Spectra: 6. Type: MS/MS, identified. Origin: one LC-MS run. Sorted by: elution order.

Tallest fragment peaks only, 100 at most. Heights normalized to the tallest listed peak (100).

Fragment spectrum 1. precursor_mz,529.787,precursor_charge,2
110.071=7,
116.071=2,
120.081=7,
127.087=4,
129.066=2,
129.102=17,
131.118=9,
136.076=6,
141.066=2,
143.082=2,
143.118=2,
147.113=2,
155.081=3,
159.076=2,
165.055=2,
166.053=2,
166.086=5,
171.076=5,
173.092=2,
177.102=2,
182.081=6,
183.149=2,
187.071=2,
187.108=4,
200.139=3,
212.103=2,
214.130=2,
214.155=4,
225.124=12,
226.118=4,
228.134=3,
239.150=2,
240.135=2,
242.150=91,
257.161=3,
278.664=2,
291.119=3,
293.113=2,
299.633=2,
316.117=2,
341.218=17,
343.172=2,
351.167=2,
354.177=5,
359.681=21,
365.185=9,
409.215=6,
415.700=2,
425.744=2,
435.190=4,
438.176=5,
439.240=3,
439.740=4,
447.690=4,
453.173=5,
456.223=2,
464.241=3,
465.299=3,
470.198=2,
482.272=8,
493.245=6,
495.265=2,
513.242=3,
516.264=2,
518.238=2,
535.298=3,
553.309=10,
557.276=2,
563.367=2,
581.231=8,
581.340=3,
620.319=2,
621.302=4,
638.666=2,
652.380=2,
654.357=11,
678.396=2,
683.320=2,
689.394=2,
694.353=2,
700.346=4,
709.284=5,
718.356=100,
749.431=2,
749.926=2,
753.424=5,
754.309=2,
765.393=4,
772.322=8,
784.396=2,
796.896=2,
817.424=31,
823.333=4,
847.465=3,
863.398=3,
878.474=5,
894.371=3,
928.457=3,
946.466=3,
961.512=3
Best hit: IQVPQQKAM(+15.99)
Est. probability: 0.99
Molecular formula: C45H79N13O14S
Calculated monoisotopic mass: 1057.5590 Da
Intensity explained: 59%
Cleavages seen: 6 of 8
Peaks accounted for:
m/z 166.05: y(1)
m/z 365.19: y(3)
m/z 493.25: y(4)
m/z 621.30: y(5)
m/z 718.36: y(6)
m/z 359.68: y(6)++
m/z 817.42: y(7)
m/z 409.22: y(7)++
m/z 242.15: b(2)
m/z 341.22: b(3)
m/z 173.09: y(2)-CH4SO
m/z 654.36: y(6)-CH4SO
m/z 351.17: y(6)-NH3++
m/z 753.42: y(7)-CH4SO
m/z 928.46: y(8)-NH3
m/z 225.12: b(2)-NH3
m/z 214.16: a(2)
m/z 200.14: internal KA
m/z 226.12: internal PQ
m/z 228.13: internal QV
m/z 257.16: internal QK
m/z 354.18: internal PQQ
m/z 482.27: internal PQQK
m/z 553.31: internal PQQKA
Likely co-fragmented peptide: HDEAQQNAF [z=2] - y(1) 166.09, b(4) 453.17, b(5) 581.23, b(7) 823.33, b(8) 894.37

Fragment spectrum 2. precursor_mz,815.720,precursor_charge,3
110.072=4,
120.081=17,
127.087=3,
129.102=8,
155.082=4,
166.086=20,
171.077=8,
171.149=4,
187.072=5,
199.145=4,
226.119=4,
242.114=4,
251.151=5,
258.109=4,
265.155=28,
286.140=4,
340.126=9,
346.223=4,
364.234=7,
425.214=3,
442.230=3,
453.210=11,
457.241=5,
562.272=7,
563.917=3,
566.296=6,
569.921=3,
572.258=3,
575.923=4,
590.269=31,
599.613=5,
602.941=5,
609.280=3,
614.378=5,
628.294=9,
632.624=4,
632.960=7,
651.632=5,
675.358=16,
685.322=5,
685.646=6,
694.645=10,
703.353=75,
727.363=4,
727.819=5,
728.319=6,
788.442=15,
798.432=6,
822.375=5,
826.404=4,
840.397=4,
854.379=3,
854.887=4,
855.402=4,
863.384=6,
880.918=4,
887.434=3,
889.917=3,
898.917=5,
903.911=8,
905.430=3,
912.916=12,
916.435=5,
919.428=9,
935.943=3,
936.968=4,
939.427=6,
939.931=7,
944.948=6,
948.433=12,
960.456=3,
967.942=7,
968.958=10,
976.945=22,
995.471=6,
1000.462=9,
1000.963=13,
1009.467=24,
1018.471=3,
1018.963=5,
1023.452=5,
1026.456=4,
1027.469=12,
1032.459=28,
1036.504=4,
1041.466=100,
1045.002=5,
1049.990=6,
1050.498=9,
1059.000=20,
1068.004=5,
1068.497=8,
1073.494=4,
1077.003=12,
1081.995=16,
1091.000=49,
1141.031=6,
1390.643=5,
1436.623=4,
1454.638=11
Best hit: EDGTKM(+15.99)KGYSFGHPSSVAGEVVF
Est. probability: 0.90
Molecular formula: C108H161N27O36S
Calculated monoisotopic mass: 2444.1318 Da
Intensity explained: 41%
Cleavages seen: 8 of 22
Peaks accounted for:
m/z 166.09: y(1)
m/z 265.16: y(2)
m/z 1026.46: b(9)
m/z 1454.64: b(13)
m/z 727.82: b(13)++
m/z 912.92: b(17)++
m/z 948.43: b(18)++
m/z 976.95: b(19)++
m/z 1041.47: b(20)++
m/z 1091.00: b(21)++
m/z 1390.64: b(13)-CH4SO
m/z 1436.62: b(13)-H2O
m/z 854.38: b(16)-H2O++
m/z 903.91: b(17)-H2O++
m/z 939.43: b(18)-H2O++
m/z 967.94: b(19)-H2O++
m/z 1032.46: b(20)-H2O++
m/z 1082.00: b(21)-H2O++
m/z 258.11: internal AGE
m/z 286.14: internal GEV
m/z 442.23: internal PSSVA
m/z 110.07: imm. H
m/z 120.08: imm. F
m/z 728.32: b(13)++ 13C
m/z 854.89: b(16)-H2O++ 13C
m/z 939.93: b(18)-H2O++ 13C

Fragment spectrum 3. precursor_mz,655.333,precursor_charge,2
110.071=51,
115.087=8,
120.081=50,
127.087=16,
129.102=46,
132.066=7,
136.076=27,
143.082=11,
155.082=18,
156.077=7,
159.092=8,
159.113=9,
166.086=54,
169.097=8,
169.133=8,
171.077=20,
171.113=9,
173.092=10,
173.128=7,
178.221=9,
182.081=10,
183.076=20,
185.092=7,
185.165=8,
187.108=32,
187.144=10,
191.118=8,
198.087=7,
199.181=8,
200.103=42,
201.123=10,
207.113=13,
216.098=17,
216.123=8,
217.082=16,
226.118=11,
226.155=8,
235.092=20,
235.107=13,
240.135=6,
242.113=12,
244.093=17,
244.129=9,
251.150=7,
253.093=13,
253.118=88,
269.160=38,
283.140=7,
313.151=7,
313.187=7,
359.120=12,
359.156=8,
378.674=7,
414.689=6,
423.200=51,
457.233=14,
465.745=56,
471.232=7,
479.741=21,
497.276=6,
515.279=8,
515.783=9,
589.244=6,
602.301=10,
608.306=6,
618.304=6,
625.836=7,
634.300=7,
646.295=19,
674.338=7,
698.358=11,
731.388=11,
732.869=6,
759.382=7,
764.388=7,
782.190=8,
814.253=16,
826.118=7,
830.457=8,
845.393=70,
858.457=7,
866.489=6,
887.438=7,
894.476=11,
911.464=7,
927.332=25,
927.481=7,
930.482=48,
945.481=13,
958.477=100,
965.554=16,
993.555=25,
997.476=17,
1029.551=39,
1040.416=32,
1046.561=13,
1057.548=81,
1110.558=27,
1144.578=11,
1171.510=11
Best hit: AQLNRDM(+15.99)IVSF
Est. probability: 0.99
Molecular formula: C56H92N16O18S
Calculated monoisotopic mass: 1308.6496 Da
Intensity explained: 44%
Cleavages seen: 7 of 10
Peaks accounted for:
m/z 166.09: y(1)
m/z 253.12: y(2)
m/z 997.48: y(8)
m/z 1110.56: y(9)
m/z 200.10: b(2)
m/z 313.19: b(3)
m/z 698.36: b(6)
m/z 845.39: b(7)
m/z 423.20: b(7)++
m/z 958.48: b(8)
m/z 479.74: b(8)++
m/z 1057.55: b(9)
m/z 1144.58: b(10)
m/z 235.11: y(2)-H2O
m/z 1046.56: y(9)-CH4SO
m/z 183.08: b(2)-NH3
m/z 414.69: b(7)-NH3++
m/z 894.48: b(8)-CH4SO
m/z 471.23: b(8)-NH3++
m/z 930.48: a(8)
m/z 1029.55: a(9)
m/z 120.08: imm. F

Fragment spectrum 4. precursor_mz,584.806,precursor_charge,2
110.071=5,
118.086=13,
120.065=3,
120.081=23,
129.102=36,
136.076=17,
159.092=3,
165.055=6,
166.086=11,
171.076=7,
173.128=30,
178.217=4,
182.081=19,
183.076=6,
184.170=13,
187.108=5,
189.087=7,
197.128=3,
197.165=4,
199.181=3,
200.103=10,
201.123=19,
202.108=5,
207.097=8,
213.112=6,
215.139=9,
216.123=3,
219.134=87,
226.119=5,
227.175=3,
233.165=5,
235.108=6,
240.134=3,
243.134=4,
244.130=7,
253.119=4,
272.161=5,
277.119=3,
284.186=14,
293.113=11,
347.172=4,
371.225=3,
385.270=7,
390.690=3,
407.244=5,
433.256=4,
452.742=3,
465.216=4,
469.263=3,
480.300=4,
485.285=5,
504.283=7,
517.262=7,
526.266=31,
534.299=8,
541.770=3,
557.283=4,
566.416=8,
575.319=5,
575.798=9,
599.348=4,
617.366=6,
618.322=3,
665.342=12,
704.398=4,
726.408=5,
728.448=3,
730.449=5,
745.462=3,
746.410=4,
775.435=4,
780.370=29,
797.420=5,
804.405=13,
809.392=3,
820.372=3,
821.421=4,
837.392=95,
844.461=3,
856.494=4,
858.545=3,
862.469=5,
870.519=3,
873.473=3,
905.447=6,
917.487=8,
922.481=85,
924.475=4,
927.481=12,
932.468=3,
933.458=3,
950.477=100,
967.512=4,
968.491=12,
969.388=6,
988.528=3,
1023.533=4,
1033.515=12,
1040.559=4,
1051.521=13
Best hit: RLYTMDGITV
Est. probability: 0.99
Molecular formula: C51H85N13O16S
Calculated monoisotopic mass: 1167.5958 Da
Intensity explained: 54%
Cleavages seen: 7 of 9
Peaks accounted for:
m/z 118.09: y(1)
m/z 219.13: y(2)
m/z 433.26: b(3)
m/z 534.30: b(4)
m/z 665.34: b(5)
m/z 780.37: b(6)
m/z 390.69: b(6)++
m/z 837.39: b(7)
m/z 950.48: b(8)
m/z 1051.52: b(9)
m/z 526.27: b(9)++
m/z 201.12: y(2)-H2O
m/z 371.23: y(4)-H2O
m/z 820.37: b(7)-NH3
m/z 932.47: b(8)-H2O
m/z 933.46: b(8)-NH3
m/z 1033.52: b(9)-H2O
m/z 517.26: b(9)-H2O++
m/z 809.39: a(7)
m/z 922.48: a(8)
m/z 1023.53: a(9)
m/z 575.80: precursor-H2O++
m/z 197.13: internal IT-H2O
m/z 215.14: internal IT
m/z 272.16: internal GIT
m/z 136.08: imm. Y
Likely co-fragmented peptide: SLDKFLASVST [z=2] - y(1) 120.07, y(2) 207.10, b(6) 704.40, b(7) 775.44, b(8) 862.47, y(9) 967.51

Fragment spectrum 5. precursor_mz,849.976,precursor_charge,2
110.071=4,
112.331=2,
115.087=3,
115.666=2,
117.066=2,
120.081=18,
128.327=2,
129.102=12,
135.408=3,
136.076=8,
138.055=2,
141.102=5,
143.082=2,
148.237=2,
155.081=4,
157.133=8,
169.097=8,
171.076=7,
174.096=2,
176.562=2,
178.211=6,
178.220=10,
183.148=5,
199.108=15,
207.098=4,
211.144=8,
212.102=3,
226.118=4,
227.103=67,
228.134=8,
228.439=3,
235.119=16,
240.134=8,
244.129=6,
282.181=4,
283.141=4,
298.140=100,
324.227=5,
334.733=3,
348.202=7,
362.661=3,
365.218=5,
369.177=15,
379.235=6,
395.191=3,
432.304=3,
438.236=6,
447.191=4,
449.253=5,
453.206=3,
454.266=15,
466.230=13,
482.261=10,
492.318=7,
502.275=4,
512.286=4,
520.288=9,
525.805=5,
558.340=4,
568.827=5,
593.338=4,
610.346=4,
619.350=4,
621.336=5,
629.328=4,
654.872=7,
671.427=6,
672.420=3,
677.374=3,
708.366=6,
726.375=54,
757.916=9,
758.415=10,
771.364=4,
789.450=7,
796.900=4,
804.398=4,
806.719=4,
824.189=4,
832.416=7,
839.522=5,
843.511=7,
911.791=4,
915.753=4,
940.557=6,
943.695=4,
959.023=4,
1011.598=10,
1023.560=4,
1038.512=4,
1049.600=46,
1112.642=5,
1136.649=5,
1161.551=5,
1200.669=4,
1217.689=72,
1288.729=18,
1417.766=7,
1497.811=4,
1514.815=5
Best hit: ALPEAPAPLLPHITATS
Est. probability: 0.99
Molecular formula: C78H127N19O23
Calculated monoisotopic mass: 1697.9352 Da
Intensity explained: 53%
Cleavages seen: 8 of 16
Peaks accounted for:
m/z 207.10: y(2)
m/z 629.33: y(6)
m/z 726.38: y(7)
m/z 1049.60: y(10)
m/z 1217.69: y(12)
m/z 1288.73: y(13)
m/z 1417.77: y(14)
m/z 1514.82: y(15)
m/z 757.92: y(15)++
m/z 282.18: b(3)
m/z 482.26: b(5)
m/z 708.37: y(7)-H2O
m/z 157.13: a(2)
m/z 454.27: a(5)
m/z 240.13: internal APA
m/z 298.14: internal PEA
m/z 324.23: internal PLL
m/z 348.20: internal LPH
m/z 369.18: internal EAPA
m/z 379.24: internal PAPL
m/z 395.19: internal PEAP
m/z 449.25: internal PHIT
m/z 466.23: internal PEAPA
m/z 492.32: internal PAPLL
m/z 520.29: internal PHITA
m/z 558.34: internal PLLPH
m/z 621.34: internal PHITAT
m/z 671.43: internal PLLPHI
m/z 110.07: imm. H
m/z 758.42: y(15)++ 13C

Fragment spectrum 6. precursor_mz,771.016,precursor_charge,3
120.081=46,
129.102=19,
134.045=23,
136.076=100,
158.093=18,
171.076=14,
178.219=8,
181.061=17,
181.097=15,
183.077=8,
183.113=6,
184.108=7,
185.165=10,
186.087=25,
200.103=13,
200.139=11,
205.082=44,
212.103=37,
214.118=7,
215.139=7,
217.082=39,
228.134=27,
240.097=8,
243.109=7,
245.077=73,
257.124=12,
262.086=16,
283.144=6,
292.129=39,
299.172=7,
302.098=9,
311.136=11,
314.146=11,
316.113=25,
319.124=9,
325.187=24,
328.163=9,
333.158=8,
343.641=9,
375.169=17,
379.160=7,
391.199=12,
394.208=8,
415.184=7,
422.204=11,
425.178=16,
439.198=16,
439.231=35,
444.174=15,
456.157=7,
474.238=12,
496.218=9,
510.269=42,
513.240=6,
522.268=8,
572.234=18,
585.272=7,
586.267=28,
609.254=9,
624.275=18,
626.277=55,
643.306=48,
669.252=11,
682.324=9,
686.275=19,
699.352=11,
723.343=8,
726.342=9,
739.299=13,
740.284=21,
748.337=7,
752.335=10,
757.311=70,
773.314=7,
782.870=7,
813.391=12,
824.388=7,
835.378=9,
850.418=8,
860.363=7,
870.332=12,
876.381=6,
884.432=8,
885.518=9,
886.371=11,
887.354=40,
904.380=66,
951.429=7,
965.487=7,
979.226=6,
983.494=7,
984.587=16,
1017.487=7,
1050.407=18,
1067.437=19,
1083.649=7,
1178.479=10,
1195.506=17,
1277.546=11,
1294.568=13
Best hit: DEAQQNAFYQVLNM(+15.99)PNLNAD
Est. probability: 0.99
Molecular formula: C98H147N27O36S
Calculated monoisotopic mass: 2310.0223 Da
Intensity explained: 75%
Cleavages seen: 14 of 19
Peaks accounted for:
m/z 134.05: y(1)
m/z 205.08: y(2)
m/z 319.12: y(3)
m/z 643.31: y(6)
m/z 245.08: b(2)
m/z 316.11: b(3)
m/z 444.17: b(4)
m/z 572.23: b(5)
m/z 686.28: b(6)
m/z 757.31: b(7)
m/z 904.38: b(8)
m/z 1067.44: b(9)
m/z 1195.51: b(10)
m/z 1294.57: b(11)
m/z 302.10: y(3)-NH3
m/z 415.18: y(4)-NH3
m/z 626.28: y(6)-NH3
m/z 726.34: y(7)-CH4SO
m/z 773.31: y(7)-NH3
m/z 669.25: b(6)-NH3
m/z 739.30: b(7)-H2O
m/z 740.28: b(7)-NH3
m/z 886.37: b(8)-H2O
m/z 887.35: b(8)-NH3
m/z 1050.41: b(9)-NH3
m/z 1178.48: b(10)-NH3
m/z 1277.55: b(11)-NH3
m/z 217.08: a(2)
m/z 876.38: a(8)
m/z 158.09: internal NA-CO
m/z 184.11: internal PN-CO
m/z 186.09: internal NA
m/z 200.10: internal AQ
m/z 200.14: internal QV-CO
m/z 212.10: internal PN
m/z 228.13: internal QV
m/z 243.11: internal QN
m/z 257.12: internal QQ
m/z 262.09: internal NM(+15.99)
m/z 283.14: internal FY-CO
m/z 292.13: internal YQ
m/z 299.17: internal LNA
m/z 311.14: internal FY
m/z 314.15: internal QNA
m/z 325.19: internal PNL
m/z 328.16: internal AQQ
m/z 333.16: internal NAF
m/z 375.17: internal LNM(+15.99)
m/z 391.20: internal YQV
m/z 439.20: internal FYQ
m/z 439.23: internal PNLN
m/z 474.24: internal VLNM(+15.99)
m/z 496.22: internal NAFY
m/z 510.27: internal PNLNA
m/z 120.08: imm. F
m/z 136.08: imm. Y

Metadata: The sample under study is from Homo sapiens. Recorded for this sample: extract: HLA-I bound peptides (immunoprecipitation). No digest: the peptides were measured without adding a protease. The fragmentation method was HCD, and the measurements were made on Orbitrap Fusion Lumos.